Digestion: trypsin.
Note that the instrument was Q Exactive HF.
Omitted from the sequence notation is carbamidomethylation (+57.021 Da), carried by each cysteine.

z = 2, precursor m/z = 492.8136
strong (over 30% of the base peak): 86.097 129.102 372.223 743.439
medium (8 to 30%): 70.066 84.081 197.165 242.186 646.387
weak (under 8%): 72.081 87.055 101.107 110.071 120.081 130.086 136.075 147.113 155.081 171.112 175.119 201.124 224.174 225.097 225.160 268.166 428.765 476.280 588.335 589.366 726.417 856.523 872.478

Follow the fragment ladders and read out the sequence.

The precursor appears at m/z 492.8136 with charge 2+; its neutral mass is 983.613 Da.

Take water plus a proton (19.018) as the start and read the y series from the C-terminus:
y1 175.119: +156.101 = R
y(n) 476.280: +301.161 = an open gap
y(n) 589.366: +113.086 = L/I
y(n) 646.387: +57.021 = G
y(n) 743.439: +97.052 = P
y(n) 856.523: +113.084 = L/I
From the last y ion to the whole peptide (MH+): 128.10 = K

Result: KLPGL{301.161}R, incomplete where a mass is shown. I and L are not distinguished.

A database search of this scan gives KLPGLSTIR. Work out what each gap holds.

Gap 301.161 -> STI (301.164)
Calculated mass 983.613 Da; observed 983.613 Da.

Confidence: 99%
Fragment matches:
imm(P): 70.07
imm(K-NH3): 84.08
imm(L/I): 86.10
a1: 101.11
internal PG: 155.08
internal GL: 171.11
y1: 175.12
internal LS: 201.12
b2-H2O: 224.17
b2-NH3: 225.16
b2: 242.19
internal LPG: 268.17
y7++: 372.22
y8++: 428.77
y4: 476.28
y5: 589.37
y6: 646.39
y7-NH3: 726.42
y7: 743.44
y8: 856.52